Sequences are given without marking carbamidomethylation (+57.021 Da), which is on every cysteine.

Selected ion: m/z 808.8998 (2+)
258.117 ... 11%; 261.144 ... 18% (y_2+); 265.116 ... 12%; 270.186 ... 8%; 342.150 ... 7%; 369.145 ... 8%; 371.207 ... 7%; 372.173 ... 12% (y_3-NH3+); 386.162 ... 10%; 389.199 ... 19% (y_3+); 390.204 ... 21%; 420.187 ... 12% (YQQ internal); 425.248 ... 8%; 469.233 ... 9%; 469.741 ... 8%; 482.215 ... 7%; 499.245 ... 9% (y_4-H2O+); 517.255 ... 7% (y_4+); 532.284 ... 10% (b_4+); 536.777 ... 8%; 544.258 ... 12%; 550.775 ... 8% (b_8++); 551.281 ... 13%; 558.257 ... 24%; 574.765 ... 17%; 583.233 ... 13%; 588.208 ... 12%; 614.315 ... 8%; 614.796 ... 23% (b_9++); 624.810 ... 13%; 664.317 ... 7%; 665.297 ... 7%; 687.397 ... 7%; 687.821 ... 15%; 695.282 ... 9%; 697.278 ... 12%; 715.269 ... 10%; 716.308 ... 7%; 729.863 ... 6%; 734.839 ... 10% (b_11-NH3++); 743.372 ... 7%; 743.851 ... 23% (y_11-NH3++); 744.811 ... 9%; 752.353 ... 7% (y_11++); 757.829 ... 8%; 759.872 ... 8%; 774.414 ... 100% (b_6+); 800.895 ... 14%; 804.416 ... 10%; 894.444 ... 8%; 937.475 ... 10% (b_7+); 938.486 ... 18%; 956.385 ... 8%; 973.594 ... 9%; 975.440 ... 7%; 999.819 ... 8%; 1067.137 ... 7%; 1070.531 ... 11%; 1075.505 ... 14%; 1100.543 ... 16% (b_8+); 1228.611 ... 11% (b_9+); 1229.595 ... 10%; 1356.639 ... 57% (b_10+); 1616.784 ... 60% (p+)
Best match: IRDFLEYYQQEI (confident)
Chemical formula: C75H109N17O23
Calculated monoisotopic mass: 1615.7882 Da
Bonds covered: 7 of 11
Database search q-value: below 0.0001
Order taken from the database: R2-F4, L5-E6, E11-I12

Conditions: Cleaved with trypsin.